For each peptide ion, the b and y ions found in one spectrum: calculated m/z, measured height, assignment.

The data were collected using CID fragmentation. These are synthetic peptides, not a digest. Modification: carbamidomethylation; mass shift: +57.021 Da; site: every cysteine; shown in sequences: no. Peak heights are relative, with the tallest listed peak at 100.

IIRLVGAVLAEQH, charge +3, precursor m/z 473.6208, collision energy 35
935.640=3 b9,
824.426=5 y8,
822.556=52 b8,
723.488=28 b7,
696.367=6 y6,
653.385=2 y12^2,
652.450=1 b6,
632.393=2 b12^2,
597.299=65 y5,
596.844=3 y11^2,
595.429=3 b5,
568.364=7 b11^2,
518.793=1 y10^2,
503.842=38 b10^2,
496.361=3 b4,
484.215=100 y4,
413.178=40 y3,
411.782=81 b8^2,
384.206=2 y7^2,
383.277=2 b3,
362.247=12 b7^2,
348.687=21 y6^2,
299.153=44 y5^2,
298.218=1 b5^2,
284.135=5 y2,
248.684=1 b4^2,
242.611=4 y4^2,
156.077=2 y1

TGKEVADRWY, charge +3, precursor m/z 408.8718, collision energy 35
710.326=27 y5,
639.289=100 y4,
586.320=6 b6,
562.280=47 y9^2,
533.769=22 y8^2,
524.262=20 y3,
522.267=43 b9^2,
515.282=28 b5,
469.722=2 y7^2,
429.227=16 b8^2,
416.214=7 b4,
368.160=7 y2,
355.666=45 y5^2,
351.177=18 b7^2,
320.148=9 y4^2,
293.663=34 b6^2,
287.171=3 b3,
262.634=4 y3^2,
258.145=8 b5^2,
182.081=30 y1,
159.076=6 b2

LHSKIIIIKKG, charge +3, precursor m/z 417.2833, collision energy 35
918.614=2 b8,
805.529=2 b7,
784.565=5 y7,
692.445=10 b6,
671.481=8 y6,
587.905=5 b10^2,
579.361=15 b5,
568.879=33 y10^2,
558.397=41 y5,
523.858=53 b9^2,
500.350=100 y9^2,
466.277=8 b4,
459.810=5 b8^2,
456.834=8 y8^2,
445.313=43 y4,
403.268=29 b7^2,
392.786=59 y7^2,
346.726=33 b6^2,
338.182=6 b3,
336.244=21 y6^2,
332.229=46 y3,
290.184=8 b5^2,
279.702=13 y5^2,
251.150=40 b2,
233.642=15 b4^2,
223.160=7 y4^2,
204.134=9 y2

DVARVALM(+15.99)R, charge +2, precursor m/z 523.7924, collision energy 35
872.466=7 b8,
725.430=8 b7,
612.346=4 b6,
605.344=6 y5,
541.309=5 b5,
506.276=6 y4,
466.279=100 y8^2,
442.241=6 b4,
416.745=2 y7^2,
322.154=1 y2,
215.103=3 b2,
175.119=5 y1

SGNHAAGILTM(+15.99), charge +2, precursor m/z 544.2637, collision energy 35
922.474=24 b10,
821.426=48 b9,
708.342=100 b8,
692.365=2 y7,
621.328=3 y6,
595.258=2 b7,
538.237=3 b6,
493.269=2 y4,
467.200=3 b5,
461.741=5 b10^2,
380.185=77 y3,
267.101=33 y2,
166.053=12 y1

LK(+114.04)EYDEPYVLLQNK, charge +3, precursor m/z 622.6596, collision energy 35
1364.673=2 b10,
1251.589=5 b9,
1152.521=12 b8,
974.567=8 y8,
892.405=60 b6,
877.514=11 y7,
860.433=15 b13^2,
803.412=30 b12^2,
763.362=12 b5,
755.875=2 y12^2,
739.382=59 b11^2,
714.451=38 y6,
691.354=1 y11^2,
682.840=100 b10^2,
648.335=3 b4,
626.298=4 b9^2,
615.382=66 y5,
609.822=1 y10^2,
576.764=36 b8^2,
552.308=3 y9^2,
502.298=73 y4,
495.232=25 b7^2,
487.787=98 y8^2,
485.272=11 b3,
446.706=10 b6^2,
439.261=1 y7^2,
389.214=24 y3,
382.185=2 b5^2,
357.729=11 y6^2,
356.229=7 b2,
308.195=2 y5^2,
261.156=14 y2,
243.140=5 b3^2

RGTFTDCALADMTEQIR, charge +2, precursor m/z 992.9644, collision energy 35
1828.820=5 y16,
1810.810=6 b16,
1771.799=1 y15,
1697.726=5 b15,
1569.667=9 b14,
1523.683=2 y13,
1440.625=4 b13,
1422.635=7 y12,
1339.577=4 b12,
1307.608=93 y11,
1208.536=94 b11,
1147.578=4 y10,
1093.510=15 b10,
1076.541=7 y9,
1022.472=7 b9,
963.456=8 y8,
914.914=1 y16^2,
909.388=4 b8,
892.419=9 y7,
886.403=2 y15^2,
838.351=3 b7,
835.879=3 y14^2,
785.337=2 b14^2,
777.392=100 y6,
711.821=1 y12^2,
678.321=85 b6,
654.308=2 y11^2,
604.772=1 b11^2,
563.294=1 b5,
545.304=3 y4,
511.740=4 b9^2,
462.246=2 b4,
416.262=5 y3,
315.178=1 b3

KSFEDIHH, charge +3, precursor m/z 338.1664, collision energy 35
650.289=5 y5,
607.272=20 b5,
521.247=8 y4,
492.245=3 b4,
442.698=23 y7^2,
429.211=6 b7^2,
406.220=6 y3,
399.182=4 y6^2,
363.203=3 b3,
325.648=2 y5^2,
304.140=1 b5^2,
293.136=10 y2,
261.127=10 y4^2,
216.134=1 b2,
203.614=100 y3^2,
182.105=2 b3^2,
156.077=9 y1

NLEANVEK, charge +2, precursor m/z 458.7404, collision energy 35
770.368=2 b7,
689.346=100 y6,
641.325=1 b6,
560.304=25 y5,
489.267=3 y4,
428.214=2 b4,
401.719=11 y7^2,
375.224=1 y3,
357.177=10 b3,
345.177=5 y6^2,
276.155=2 y2,
228.134=33 b2

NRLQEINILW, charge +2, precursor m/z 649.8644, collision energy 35
1094.632=50 b9,
1028.578=2 y8,
981.548=71 b8,
915.493=2 y7,
868.464=13 b7,
787.435=5 y6,
754.421=36 b6,
658.392=1 y5,
641.337=25 b5,
592.843=1 y9^2,
547.819=100 b9^2,
545.308=19 y4,
512.294=10 b4,
491.277=92 b8^2,
434.735=8 b7^2,
431.265=4 y3,
384.235=2 b3,
318.181=39 y2,
271.151=2 b2,
205.097=15 y1

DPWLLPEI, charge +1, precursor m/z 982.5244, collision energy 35
851.430=14 b7,
770.445=2 y6,
722.387=2 b6,
625.334=100 b5,
584.365=2 y5,
512.250=18 b4,
471.281=7 y4,
399.166=8 b3,
358.197=4 y3

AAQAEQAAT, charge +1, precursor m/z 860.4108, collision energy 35
789.374=1 y8,
741.353=100 b8,
718.337=2 y7,
670.315=28 b7,
599.278=1 b6,
471.220=8 b5,
342.177=3 b4

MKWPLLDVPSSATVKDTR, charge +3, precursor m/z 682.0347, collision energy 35
1325.692=2 b12,
1167.623=1 b10,
1160.627=3 y11,
1080.591=2 b9,
1061.559=9 y10,
983.538=2 b8,
964.506=1 y9,
957.028=1 y17^2,
935.493=2 b17^2,
892.981=78 y16^2,
884.969=59 b16^2,
877.474=2 y8,
827.455=3 b15^2,
799.941=100 y15^2,
790.442=3 y7,
769.443=3 b6,
763.408=2 b14^2,
751.415=3 y14^2,
719.405=2 y6,
694.873=2 y13^2,
663.350=2 b12^2,
656.359=5 b5,
638.331=14 y12^2,
627.831=2 b11^2,
618.357=4 y5,
584.315=3 b10^2,
580.817=5 y11^2,
543.275=2 b4,
531.283=4 y10^2,
519.289=2 y4,
446.222=26 b3,
439.241=3 y8^2,
385.225=1 b6^2,
276.167=19 y2,
260.143=7 b2

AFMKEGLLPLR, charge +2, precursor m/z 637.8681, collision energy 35
1100.617=6 b10,
1056.623=11 y9,
925.583=25 y8,
890.480=26 b8,
797.488=100 y7,
777.396=13 b7,
668.445=77 y6,
664.312=5 b6,
611.424=12 y5,
607.291=26 b5,
602.350=9 y10^2,
528.815=30 y9^2,
498.340=32 y4,
478.248=11 b4,
463.295=24 y8^2,
445.744=1 b8^2,
389.202=3 b7^2,
385.256=46 y3,
350.153=6 b3,
288.203=1 y2,
219.113=7 b2